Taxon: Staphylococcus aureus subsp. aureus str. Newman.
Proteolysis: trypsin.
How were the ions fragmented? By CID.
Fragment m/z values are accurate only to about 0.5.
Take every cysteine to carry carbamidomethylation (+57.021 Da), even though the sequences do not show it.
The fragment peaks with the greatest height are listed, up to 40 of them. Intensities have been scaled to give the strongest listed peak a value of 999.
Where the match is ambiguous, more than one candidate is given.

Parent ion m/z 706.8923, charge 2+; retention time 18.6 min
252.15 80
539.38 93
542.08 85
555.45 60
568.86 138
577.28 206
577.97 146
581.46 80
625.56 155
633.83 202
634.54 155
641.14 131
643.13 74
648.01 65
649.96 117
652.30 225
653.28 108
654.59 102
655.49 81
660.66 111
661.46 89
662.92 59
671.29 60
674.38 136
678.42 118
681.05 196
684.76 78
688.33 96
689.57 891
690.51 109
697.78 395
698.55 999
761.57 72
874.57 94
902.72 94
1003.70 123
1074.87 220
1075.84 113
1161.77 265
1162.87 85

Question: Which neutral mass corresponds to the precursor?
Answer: Result 1411.770 Da; calc: (m/z − 1.00728) × 2.

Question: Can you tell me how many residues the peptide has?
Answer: 13 residues in total.

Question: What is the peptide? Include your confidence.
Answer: NHSATHLLHAALK
Match probability: 99%

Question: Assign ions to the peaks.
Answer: y5 (539.38); y6 (652.30); y8 (902.72); y9 (1003.70); y10 (1074.87); y11 (1161.77); y11 2+ (581.46); y12 2+ (649.96); b2 (252.15); b7 (761.57); b8 (874.57); b10 2+ (542.08); y12-H2O 2+ (641.14); p-H2O 2+ (697.78); y6 M+1 (653.28); y10 M+1 (1075.84); y11 M+1 (1162.87)

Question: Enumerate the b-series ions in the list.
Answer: b2, b7, b8 and b10.

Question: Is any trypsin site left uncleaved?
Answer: Count: 0.

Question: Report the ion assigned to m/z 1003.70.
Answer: m/z: 1003.70 | Ion: y9 | Description: the last 9 residues (THLLHAALK), charge 1+

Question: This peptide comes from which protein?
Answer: Alanine--tRNA ligase (alaS, A6QHF9), residues 564 to 576.